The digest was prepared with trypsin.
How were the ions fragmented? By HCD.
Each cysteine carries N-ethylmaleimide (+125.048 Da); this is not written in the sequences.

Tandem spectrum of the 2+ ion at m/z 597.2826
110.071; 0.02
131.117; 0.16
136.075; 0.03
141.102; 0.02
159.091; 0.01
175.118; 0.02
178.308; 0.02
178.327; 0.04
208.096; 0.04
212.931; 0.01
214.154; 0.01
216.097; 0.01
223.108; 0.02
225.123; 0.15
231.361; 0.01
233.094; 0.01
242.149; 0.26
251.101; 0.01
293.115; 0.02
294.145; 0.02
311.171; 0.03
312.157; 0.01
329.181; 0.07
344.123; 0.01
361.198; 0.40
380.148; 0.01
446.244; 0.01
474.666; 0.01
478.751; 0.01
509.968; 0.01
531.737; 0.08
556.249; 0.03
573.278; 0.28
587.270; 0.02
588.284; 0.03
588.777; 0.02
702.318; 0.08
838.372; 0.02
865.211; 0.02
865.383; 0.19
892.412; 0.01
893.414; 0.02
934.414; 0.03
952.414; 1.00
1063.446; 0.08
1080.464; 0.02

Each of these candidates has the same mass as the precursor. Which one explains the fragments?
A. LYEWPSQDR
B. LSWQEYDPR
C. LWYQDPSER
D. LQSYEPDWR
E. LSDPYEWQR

D fits best.

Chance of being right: 99%
Peaks accounted for:
imm(Y)	136.075
imm(W)	159.091
y1	175.118
a2	214.154
int(QS)	216.097
int(SY-28)	223.108
b2-17	225.123
b2	242.149
int(SY)	251.101
int(YE)	293.115
b3-18	311.171
b3-17	312.157
b3	329.181
y2	361.198
int(SYE)	380.148
y8-18^2	531.737
y4-17	556.249
y4	573.278
y5	702.318
y6	865.383
y7	952.414
y8-17	1063.446
y8	1080.464